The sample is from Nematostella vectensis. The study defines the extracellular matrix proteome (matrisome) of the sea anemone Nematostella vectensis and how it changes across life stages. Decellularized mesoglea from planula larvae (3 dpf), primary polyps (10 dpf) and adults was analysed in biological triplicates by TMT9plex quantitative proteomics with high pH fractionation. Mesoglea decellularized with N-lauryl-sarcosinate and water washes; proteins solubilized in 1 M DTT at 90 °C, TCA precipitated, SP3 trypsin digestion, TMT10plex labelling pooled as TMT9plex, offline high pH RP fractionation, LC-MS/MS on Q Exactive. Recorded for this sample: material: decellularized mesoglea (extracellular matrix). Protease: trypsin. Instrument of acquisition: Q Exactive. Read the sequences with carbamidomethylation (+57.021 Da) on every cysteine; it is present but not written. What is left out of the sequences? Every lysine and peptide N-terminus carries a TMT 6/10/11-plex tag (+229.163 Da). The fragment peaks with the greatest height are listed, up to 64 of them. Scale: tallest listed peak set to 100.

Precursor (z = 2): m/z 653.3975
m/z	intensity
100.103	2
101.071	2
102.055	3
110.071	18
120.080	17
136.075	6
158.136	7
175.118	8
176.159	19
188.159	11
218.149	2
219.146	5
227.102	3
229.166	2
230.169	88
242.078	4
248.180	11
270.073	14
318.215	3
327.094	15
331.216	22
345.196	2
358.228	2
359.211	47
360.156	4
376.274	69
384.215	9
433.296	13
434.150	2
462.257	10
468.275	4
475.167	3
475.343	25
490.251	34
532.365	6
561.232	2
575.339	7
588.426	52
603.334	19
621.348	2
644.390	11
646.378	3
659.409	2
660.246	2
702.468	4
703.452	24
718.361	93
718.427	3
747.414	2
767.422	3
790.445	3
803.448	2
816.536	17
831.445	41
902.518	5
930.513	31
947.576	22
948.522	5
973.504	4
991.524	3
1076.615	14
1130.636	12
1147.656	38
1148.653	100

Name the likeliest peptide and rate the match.
- EMLDLVK (probable)
- EMLDIVK (outside chance)
Leucine and isoleucine cannot be told apart here.

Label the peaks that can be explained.
718.361	b4
230.169	cleaved tag
376.274	y1
588.426	y3
359.211	b1
831.445	b5
490.251	b2
930.513	b6
475.343	y2
703.452	y4
947.576	y6
331.216	a1
603.334	b3
816.536	y5
644.390	parent-H2O^2+
462.257	a2
575.339	a3
902.518	a6
360.156	internal-MLD
102.055	imm(E)
803.448	a5

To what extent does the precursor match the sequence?
Error +1.9 ppm vs. calculated m/z 653.3963.

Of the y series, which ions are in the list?
y1, y2, y3, y4, y5 and y6.

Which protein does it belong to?
26S proteasome non-ATPase regulatory subunit 14 (NEMVEDRAFT_v1g239961, A7RQF7), residues 248 to 254 (shared; other genes: 1).

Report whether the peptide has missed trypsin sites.
There are none.